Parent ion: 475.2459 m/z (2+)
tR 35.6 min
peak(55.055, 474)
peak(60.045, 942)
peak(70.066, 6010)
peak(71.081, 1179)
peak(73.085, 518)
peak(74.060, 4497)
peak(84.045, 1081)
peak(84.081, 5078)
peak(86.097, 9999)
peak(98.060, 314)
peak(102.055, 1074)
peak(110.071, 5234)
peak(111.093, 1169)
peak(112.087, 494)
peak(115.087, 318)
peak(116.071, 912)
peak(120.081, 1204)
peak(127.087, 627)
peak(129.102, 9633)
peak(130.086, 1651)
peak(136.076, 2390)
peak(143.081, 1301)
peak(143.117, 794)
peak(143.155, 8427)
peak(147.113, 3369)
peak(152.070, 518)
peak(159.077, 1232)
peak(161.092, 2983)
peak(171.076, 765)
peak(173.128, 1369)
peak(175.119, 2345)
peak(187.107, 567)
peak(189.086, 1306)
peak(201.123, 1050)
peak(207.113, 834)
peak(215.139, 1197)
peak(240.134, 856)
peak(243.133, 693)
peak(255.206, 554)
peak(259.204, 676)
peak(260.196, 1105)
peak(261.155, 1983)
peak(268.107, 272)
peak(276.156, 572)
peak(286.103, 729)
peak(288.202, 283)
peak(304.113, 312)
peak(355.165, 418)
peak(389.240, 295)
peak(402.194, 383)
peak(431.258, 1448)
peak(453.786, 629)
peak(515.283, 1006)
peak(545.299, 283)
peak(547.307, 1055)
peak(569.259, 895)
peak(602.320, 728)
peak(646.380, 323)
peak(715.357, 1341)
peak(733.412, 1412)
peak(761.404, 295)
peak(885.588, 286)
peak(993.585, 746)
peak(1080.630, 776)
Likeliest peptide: TSDVSAIEK
ID confidence: good
Share of listed intensity explained: 45%
Backbone bonds with an ion: 6 of 8
From protein: Hexokinase-1 (HK1, P19367)
Residues: 336-344
Organism: Homo sapiens
Stretches of unproven order: T1-S2, S5-A6
Fragment annotation:
m/z 60.05: imm S
m/z 74.06: a1
m/z 84.05: imm E-18
m/z 84.08: imm K-17
m/z 86.10: imm L/I
m/z 102.06: imm E
m/z 129.10: y1-18
m/z 130.09: y1-17
m/z 147.11: y1
m/z 161.09: a2
m/z 171.08: b2-18
m/z 189.09: b2
m/z 276.16: y2
m/z 286.10: b3-18
m/z 304.11: b3
m/z 389.24: y3
m/z 547.31: y5
m/z 646.38: y6
m/z 761.40: y7

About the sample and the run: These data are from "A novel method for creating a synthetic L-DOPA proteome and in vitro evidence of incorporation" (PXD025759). The specimen is from Homo sapiens. The sample: strain: SH-SY5Y; material: cell lysate tryptic digest (pooled, untreated cells); treatment: tyrosinase conversion; dose: tyrosinase:peptide 1:1. The enzyme used for digestion was trypsin. Instrument of acquisition: Q Exactive.